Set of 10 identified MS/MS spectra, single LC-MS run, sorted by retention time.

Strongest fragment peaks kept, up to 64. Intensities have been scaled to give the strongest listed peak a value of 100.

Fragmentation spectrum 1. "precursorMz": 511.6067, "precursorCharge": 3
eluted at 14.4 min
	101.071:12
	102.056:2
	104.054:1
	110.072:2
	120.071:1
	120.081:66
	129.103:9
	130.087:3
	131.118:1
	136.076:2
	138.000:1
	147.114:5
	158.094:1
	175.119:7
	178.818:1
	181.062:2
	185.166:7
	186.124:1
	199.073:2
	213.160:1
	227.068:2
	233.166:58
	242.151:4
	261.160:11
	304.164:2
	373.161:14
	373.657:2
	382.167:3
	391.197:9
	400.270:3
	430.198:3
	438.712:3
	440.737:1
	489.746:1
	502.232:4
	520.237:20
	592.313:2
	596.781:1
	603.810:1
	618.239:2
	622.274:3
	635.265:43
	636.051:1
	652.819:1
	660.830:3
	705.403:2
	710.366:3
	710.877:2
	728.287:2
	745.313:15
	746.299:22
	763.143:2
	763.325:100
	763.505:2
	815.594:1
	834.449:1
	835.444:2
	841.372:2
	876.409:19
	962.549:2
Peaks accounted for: 129.103 y1-18; 185.166 a2; 147.114 y1; 130.087 y1-17; 710.366 y12(2+); 660.830 y11(2+); 102.056 Imm-E; 705.403 y6; 962.549 y8; 592.313 y5; 834.449 y7; 213.160 b2; 104.054 Imm-M
Potential peptides: {"IVDNEKELMEGKK": "probable, 90%"}
Mods: none
Formula: C65H113N17O23S
Calculated monoisotopic mass: 1531.7916 Da
Share of listed intensity explained: 8%
From protein: ATPase synthesis protein 25, mitochondrial (ATP25, Q03153)
Precursor neutral mass: 1531.798 Da

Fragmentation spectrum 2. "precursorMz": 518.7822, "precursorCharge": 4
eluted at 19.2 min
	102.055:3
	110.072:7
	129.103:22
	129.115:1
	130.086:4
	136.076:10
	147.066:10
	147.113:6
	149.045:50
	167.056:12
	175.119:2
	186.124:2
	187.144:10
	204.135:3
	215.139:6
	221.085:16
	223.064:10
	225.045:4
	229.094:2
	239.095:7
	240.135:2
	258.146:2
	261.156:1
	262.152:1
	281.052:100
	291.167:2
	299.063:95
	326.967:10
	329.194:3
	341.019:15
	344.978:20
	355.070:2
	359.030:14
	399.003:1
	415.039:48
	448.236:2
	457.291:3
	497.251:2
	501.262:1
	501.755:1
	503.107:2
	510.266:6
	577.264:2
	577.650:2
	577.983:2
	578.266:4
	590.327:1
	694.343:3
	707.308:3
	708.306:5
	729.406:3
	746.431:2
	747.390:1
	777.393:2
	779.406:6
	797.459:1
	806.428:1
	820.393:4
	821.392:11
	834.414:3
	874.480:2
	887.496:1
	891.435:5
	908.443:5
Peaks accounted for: 110.072 Imm-H; 457.291 y4; 329.194 y3; 577.983 y15(3+) iso1; 175.119 y1; 577.650 y15(3+); 229.094 b2; 887.496 y8; 129.115 Imm-R
Potential peptides: {"NNLHQSIHIQDTTIKGPR": "probable, 90%"}
Mods: none
Formula: C88H146N30O28
Calculated monoisotopic mass: 2071.0923 Da
Share of listed intensity explained: 4%
From protein: Mitochondrial translation optimization protein 1 (MTO1, P53070)
Precursor neutral mass: 2071.100 Da

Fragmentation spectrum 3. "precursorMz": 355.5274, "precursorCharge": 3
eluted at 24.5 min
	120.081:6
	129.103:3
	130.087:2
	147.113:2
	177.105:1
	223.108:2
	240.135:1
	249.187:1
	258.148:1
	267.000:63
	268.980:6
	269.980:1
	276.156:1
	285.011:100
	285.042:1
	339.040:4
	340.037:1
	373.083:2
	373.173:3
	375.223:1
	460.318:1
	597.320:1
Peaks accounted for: 120.081 Imm-F; 373.173 b3; 129.103 y1-18; 147.113 y1; 130.087 y1-17; 276.156 y2; 375.223 y3; 258.148 y2-18
Potential peptides: {"KDELGFVEK": "probable, 90%"}
Mods: none
Formula: C48H77N11O16
Calculated monoisotopic mass: 1063.5550 Da
Share of listed intensity explained: 10%
From protein: Methyltransferase OMS1, mitochondrial (OMS1, Q06668)
Precursor neutral mass: 1063.560 Da

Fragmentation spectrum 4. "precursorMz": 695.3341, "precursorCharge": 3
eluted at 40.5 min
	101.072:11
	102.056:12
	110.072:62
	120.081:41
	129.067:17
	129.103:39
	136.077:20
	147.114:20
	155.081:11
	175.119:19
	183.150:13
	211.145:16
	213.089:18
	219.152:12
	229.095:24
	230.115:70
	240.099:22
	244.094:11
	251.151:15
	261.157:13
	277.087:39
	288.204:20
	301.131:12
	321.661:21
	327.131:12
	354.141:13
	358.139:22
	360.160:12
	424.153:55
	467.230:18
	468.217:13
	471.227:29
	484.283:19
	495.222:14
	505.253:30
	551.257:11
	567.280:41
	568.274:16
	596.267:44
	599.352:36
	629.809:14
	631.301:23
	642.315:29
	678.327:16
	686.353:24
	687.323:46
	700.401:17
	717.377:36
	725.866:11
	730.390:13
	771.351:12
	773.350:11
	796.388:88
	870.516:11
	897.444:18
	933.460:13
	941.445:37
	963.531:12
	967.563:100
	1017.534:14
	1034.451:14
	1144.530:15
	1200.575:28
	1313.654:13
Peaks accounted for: 110.072 Imm-H; 941.445 y8; 505.253 y4; 642.315 y5; 471.227 b4; 1200.575 y11; 229.095 b2; 358.139 b3; 321.661 y5(2+); 136.077 Imm-Y; 175.119 y1; 1313.654 y12; 102.056 Imm-E; 771.351 b6; 725.866 y13(2+); 773.350 y6
Potential peptides: {"NNEIYHISATPAMHWSGR": "confident, 99%"}
Mods: none
Formula: C91H134N28O27S
Calculated monoisotopic mass: 2082.9694 Da
Share of listed intensity explained: 24%
From protein: N-acyl-phosphatidylethanolamine-hydrolyzing phospholipase D, mitochondrial (FMP30, Q02883)
Precursor neutral mass: 2082.980 Da
Probably mixed in: M[+15.9949]EFPGLTPVQQK (2+), giving 147.114 y1; 277.087 b2; 424.153 b3; 599.352 y5; 700.401 y6; 870.516 y8; 967.563 y9

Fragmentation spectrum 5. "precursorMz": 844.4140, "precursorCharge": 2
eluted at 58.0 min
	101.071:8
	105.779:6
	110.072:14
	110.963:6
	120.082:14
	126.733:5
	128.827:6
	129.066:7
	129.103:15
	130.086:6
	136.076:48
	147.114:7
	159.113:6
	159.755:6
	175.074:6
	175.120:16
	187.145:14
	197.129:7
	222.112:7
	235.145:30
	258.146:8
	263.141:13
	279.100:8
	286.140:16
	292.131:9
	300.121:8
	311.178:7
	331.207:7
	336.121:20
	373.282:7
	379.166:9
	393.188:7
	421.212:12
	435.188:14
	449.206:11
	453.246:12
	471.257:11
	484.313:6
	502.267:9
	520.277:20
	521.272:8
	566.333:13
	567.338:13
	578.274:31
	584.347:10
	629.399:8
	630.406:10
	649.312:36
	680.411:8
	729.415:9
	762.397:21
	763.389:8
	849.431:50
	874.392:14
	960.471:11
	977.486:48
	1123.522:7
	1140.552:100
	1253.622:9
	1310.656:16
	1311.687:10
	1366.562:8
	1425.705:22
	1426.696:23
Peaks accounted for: 1140.552 y10; 849.431 y8; 977.486 y9; 136.076 Imm-Y; 649.312 y6; 578.274 y5; 235.145 a2; 1426.696 y13 iso1; 1425.705 y13; 762.397 y7; 336.121 int. YDG; 286.140 int. DGI; 1310.656 y12; 175.120 y1; 435.188 b4; 263.141 b2; 960.471 y9-17; 449.206 int. YDGI; 292.131 int. YQ; 379.166 int. YQS; 1253.622 y11; 101.071 Imm-Q; 279.100 int. YD; 393.188 y3; 129.066 int. AG; 1123.522 y10-17
Potential peptides: {"VYDGIYQSLAGQMSR": "confident, 99%"}
Mods: none
Formula: C73H114N20O24S
Calculated monoisotopic mass: 1686.8036 Da
Share of listed intensity explained: 63%
From protein: tRNA threonylcarbamoyladenosine dehydratase 2 (TCD2, P36101)
Precursor neutral mass: 1686.813 Da

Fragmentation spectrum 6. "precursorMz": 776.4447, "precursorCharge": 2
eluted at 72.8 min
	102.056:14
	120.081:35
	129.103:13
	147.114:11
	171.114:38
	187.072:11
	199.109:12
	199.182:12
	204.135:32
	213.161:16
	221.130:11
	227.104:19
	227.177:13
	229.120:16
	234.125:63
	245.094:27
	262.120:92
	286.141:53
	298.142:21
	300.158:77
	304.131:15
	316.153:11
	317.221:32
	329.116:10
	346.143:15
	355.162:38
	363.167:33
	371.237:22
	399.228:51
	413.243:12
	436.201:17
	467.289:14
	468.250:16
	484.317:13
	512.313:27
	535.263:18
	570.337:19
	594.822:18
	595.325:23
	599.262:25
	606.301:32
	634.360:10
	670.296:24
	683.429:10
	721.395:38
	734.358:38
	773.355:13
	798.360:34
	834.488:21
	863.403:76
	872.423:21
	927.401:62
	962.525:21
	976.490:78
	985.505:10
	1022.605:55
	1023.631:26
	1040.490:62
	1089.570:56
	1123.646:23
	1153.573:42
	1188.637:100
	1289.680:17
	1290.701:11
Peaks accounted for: 1022.605 y9; 1123.646 y10; 298.142 b3-18; 570.337 y5; 102.056 Imm-E; 316.153 b3; 683.429 y6
Potential peptides: {"DSLITPEILPQLGR": "probable, 90%"}
Mods: none
Formula: C69H118N18O22
Calculated monoisotopic mass: 1550.8668 Da
Share of listed intensity explained: 8%
From protein: Protein MNE1 (MNE1, P24720)
Precursor neutral mass: 1550.875 Da

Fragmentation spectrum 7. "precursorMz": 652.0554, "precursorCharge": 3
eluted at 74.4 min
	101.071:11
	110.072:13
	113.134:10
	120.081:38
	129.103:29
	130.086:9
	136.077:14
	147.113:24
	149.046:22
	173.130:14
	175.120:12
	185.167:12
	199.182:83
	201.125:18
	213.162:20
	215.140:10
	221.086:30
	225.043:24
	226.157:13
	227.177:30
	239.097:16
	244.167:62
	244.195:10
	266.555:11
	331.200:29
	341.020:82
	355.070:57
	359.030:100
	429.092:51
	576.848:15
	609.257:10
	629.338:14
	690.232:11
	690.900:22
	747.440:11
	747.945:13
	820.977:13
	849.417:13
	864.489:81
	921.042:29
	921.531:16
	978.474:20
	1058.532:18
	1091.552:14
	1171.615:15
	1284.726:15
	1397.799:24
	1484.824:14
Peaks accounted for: 199.182 a2; 864.489 y15(2+); 244.167 y2; 120.081 Imm-F; 227.177 b2; 331.200 y3; 129.103 y1-18; 921.042 y16(2+); 147.113 y1; 1397.799 b12; 690.900 y12(2+); 1284.726 b11; 576.848 y10(2+); 226.157 y2-18; 747.945 y13(2+) iso1; 820.977 y14(2+); 747.440 y13(2+); 130.086 y1-17
Potential peptides: {"ILSFILDRNPDILLSPK": "confident, 99%"}
Mods: none
Formula: C91H152N22O25
Calculated monoisotopic mass: 1953.1299 Da
Share of listed intensity explained: 44%
From protein: ATPase expression protein 2, mitochondrial (AEP2, P22136)
Precursor neutral mass: 1953.144 Da

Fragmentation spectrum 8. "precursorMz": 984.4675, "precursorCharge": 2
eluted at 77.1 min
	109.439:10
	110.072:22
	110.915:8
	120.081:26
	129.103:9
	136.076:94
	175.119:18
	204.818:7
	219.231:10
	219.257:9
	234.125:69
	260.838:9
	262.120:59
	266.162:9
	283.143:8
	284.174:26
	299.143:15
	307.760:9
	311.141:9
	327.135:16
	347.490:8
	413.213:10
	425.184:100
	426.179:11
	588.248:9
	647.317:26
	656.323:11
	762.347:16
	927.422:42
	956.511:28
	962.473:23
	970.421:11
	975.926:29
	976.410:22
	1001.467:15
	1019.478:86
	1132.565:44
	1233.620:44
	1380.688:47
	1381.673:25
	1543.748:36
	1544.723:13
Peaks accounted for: 425.184 b3; 136.076 Imm-Y; 1019.478 y9; 234.125 a2; 262.120 b2; 1380.688 y12; 1132.565 y10; 1233.620 y11; 1543.748 y13; 284.174 y2; 120.081 Imm-F; 647.317 y5; 962.473 y8; 110.072 Imm-H; 762.347 y6; 327.135 int. YY; 299.143 int. YY-28; 1001.467 y9-18; 413.213 y3; 266.162 y2-18; 311.141 int. FY; 588.248 b4; 129.103 y1-18
Potential peptides: {"NFYYFTIGSIDSFEHK": "confident, 99%"}
Mods: none
Formula: C94H126N20O27
Calculated monoisotopic mass: 1966.9101 Da
Share of listed intensity explained: 74%
From protein: Mitochondrial inner membrane m-AAA protease component YTA12 (YTA12, P40341)
Precursor neutral mass: 1966.920 Da

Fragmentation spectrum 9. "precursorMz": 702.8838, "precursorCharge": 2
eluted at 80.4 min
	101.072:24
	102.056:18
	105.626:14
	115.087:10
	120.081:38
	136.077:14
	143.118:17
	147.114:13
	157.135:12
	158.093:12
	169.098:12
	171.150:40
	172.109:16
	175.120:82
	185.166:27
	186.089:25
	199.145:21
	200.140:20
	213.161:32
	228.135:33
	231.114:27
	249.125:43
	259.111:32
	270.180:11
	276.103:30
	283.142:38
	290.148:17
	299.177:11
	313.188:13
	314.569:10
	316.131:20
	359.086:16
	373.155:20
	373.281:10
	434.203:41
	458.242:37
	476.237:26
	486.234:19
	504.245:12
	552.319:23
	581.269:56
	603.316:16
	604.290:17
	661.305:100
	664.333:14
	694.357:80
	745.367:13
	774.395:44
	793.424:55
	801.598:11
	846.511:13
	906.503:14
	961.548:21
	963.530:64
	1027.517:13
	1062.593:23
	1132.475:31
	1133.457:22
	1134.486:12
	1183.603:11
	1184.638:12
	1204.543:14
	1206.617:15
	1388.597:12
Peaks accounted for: 171.150 a2; 199.145 b2; 961.548 y8; 1206.617 y10; 313.188 b3; 846.511 y7; 147.114 y1; 373.281 y3
Potential peptides: {"VVNMDSISWLIK": "probable, 90%"}
Mods: none
Formula: C64H105N15O18S
Calculated monoisotopic mass: 1403.7483 Da
Share of listed intensity explained: 9%
From protein: Cytochrome b translational activator protein CBS1, mitochondrial (CBS1, P14066)
Precursor neutral mass: 1403.753 Da

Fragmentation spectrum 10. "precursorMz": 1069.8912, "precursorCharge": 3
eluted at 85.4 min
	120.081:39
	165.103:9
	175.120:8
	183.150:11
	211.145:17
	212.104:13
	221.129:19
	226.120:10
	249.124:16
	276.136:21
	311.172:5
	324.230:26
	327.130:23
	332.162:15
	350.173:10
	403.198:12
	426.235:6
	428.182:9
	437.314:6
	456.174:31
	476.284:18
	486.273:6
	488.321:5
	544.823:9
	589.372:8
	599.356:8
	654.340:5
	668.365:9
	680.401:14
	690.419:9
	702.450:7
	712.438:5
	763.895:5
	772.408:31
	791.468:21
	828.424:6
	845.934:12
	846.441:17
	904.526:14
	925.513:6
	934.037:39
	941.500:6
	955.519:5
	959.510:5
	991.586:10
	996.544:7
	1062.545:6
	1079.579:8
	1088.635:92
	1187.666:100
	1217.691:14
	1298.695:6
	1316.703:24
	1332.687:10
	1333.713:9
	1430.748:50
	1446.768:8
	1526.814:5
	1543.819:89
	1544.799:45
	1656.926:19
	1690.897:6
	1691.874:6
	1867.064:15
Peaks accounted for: 1088.635 y10; 1543.819 y14; 1544.799 y28-18(2+); 120.081 Imm-F; 456.174 int. PNDE; 772.408 y14(2+); 327.130 int. PND; 791.468 y7; 221.129 a2; 476.284 y4; 846.441 b8; 249.124 b2; 332.162 b3-18; 1217.691 y11; 212.104 int. PN; 403.198 b4-18; 845.934 y15(2+); 1332.687 y12; 226.120 int. PQ; 350.173 b3; 991.586 y9; 668.365 int. PQSLLE; 690.419 y6; 544.823 y10(2+); 175.120 y1; 1446.768 y13; 589.372 y5; 426.235 int. PQSL; 941.500 b9-18; 1690.897 y15; 828.424 b8-18; 763.895 y14-17(2+); 959.510 b9
Potential peptides: {"TFTAPQSLLETNLTFPNDEPSLTTITVTR": "confident, 99%"}
Mods: none
Formula: C142H227N35O49
Calculated monoisotopic mass: 3206.6347 Da
Share of listed intensity explained: 57%
From protein: Mitochondrial intermembrane space cysteine motif-containing protein MIX23 (MIX23, P38162)
Precursor neutral mass: 3206.652 Da

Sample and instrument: Species sampled: Saccharomyces cerevisiae. The study screens AMPylated (and phosphorylated) proteins in yeast mitochondria from wild-type cells and cells lacking the SelO-family AMPylase Fmp40. Percoll-purified mitochondria from both strains were analysed label-free, alongside Trx3-myc pull-downs from both backgrounds. A role for Atp16 serine 29 modification in ATP synthase coupling was then tested with point mutants. Experimental condition: material: mitochondria; genotype: wild type; method: Orbitrap Exploris 480, DDA positive mode. Digested with trypsin. Frag. method: HCD.